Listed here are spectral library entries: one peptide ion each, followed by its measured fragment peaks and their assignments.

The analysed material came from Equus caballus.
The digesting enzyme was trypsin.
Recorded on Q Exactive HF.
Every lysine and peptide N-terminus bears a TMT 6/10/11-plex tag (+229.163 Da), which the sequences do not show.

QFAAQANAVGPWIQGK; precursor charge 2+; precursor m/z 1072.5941
176.160 6
230.170 100 intact tag
248.180 17
256.144 7 int PW-28
284.139 6 int PW
330.234 24 a1
341.161 15 int GPW
358.228 67 b1
376.276 34 y1
433.297 60 y2
454.245 8 int GPWI
477.303 12 a2
505.297 49 b2
516.277 8
544.329 11 y3-17
548.339 10 a3
561.356 65 y3
576.334 59 b3
619.376 6 a4
647.371 47 b4
664.398 13
674.440 29 y4
747.437 12 a5
775.430 53 b5
846.467 25 b6
957.572 34 y6
960.510 37 b7
1003.551 9 a8
1014.594 76 y7
1031.547 38 b8
1064.091 9 p-17(2+)
1102.622 8 a9
1113.663 15 y8
1130.615 31 b9
1184.703 10 y9
1187.639 18 b10
1298.742 12 y10
1369.779 14 y11
1987.077 12
1990.092 7
Confidence: 0.99

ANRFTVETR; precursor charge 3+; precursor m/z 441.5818
112.087 33 imm. R-17
115.087 19
116.071 22
120.081 76 imm. F
158.092 43 y1-17
175.086 48
175.119 100 y1
230.170 49 intact tag
248.181 17
259.140 20 y2-17
276.166 100 y2
286.179 20 b3(2+)
301.207 22 b1
330.233 10
342.156 10
358.228 42
360.167 9
405.209 23 y3
410.236 19 b5(2+)
415.249 13 b2
432.275 17
445.774 21
459.772 10 b6(2+)
477.302 14
504.277 29 y4
505.297 37
510.295 33
524.292 32 b7(2+)
526.328 9
554.325 36 b3-17
582.809 27
582.849 24
583.309 31
605.325 39 y5
701.394 10 b4-17
707.370 9
723.356 13
724.357 21
726.364 26
752.393 25 y6
Confidence: 0.99

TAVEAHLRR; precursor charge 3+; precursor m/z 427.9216
110.072 100 imm. H
112.087 21 imm. R-17
113.071 6
115.087 21
116.071 13
120.081 22
158.092 22 y1-17
172.108 6
175.119 76 y1
214.075 9
215.114 8
223.155 8 int HL-28
230.170 48 intact tag
232.140 14
248.181 11
251.150 8 int HL
291.180 7 y4(2+)
313.207 8 y2-18
314.211 11
315.219 12
331.207 29 b1
351.210 20
376.276 7
397.229 14
411.227 11
419.741 11 b6(2+)
422.248 17 p-17(3+)
430.286 17
444.293 29 y3
462.285 9
476.282 11 b7(2+)
494.288 18
543.370 15
548.282 8
562.819 11
563.824 15
581.352 27 y4
684.388 20
696.380 8
699.425 9
Confidence: 0.99

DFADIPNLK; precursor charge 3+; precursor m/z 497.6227
115.087 3
120.081 33 imm. F
136.076 4
167.081 5
184.108 5 int PN-28
197.128 2
212.103 19 int PN
230.170 25 intact tag
271.128 7
342.166 5
342.217 5 y4-17(2+)
345.197 9 b1
350.731 8 y4(2+)
376.275 35 y1
380.192 2
433.297 6
464.270 3 a2
489.360 19 y2
492.265 12 b2
505.318 3
524.275 3
529.319 2
535.308 3 a3
539.338 3
549.324 6
563.303 12 b3
586.375 11 y3-17
603.402 27 y3
603.438 2
606.345 5
614.370 2
650.369 4
677.328 3
678.329 100 b4
678.367 11
683.428 4 y4-17
700.455 16 y4
763.417 3 a5
791.409 8 b5
848.472 7
Confidence: 0.99